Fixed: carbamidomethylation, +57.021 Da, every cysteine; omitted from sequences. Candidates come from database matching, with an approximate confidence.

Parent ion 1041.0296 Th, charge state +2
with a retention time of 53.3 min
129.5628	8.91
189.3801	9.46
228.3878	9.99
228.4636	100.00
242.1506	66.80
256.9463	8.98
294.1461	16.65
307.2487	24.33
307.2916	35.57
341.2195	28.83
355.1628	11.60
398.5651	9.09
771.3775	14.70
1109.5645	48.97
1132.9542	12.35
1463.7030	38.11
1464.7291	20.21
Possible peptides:
- LQVYNPEQPLQSSGFAFR [fairly high]
Mods: none; Molecular formula: C95H141N25O28; Matched intensity: 45%; Bonds covered: 5 of 17; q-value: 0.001; Protein: Putative vitellogenin-2 (V5H7G7); Species: Ixodes ricinus; Measured neutral mass: 2080.045 Da; Residues whose order the peaks leave open: L1-Q2, Y4-N5, P6-Q8, P9-Q11, S12-R18
Fragment assignments: 242.1506 [b2+], 341.2195 [b3+], 355.1628 [int PEQ], 771.3775 [y7+], 1109.5645 [y10+], 1463.7030 [y13+]

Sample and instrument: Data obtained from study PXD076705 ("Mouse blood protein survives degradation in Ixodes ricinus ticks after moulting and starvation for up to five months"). Material from Ixodes ricinus was analysed. Sample conditions: material: whole tick protein extract (pooled ticks). Proteolytic enzyme: trypsin. The fragmentation method was HCD, and the measurements were made on Q Exactive HF.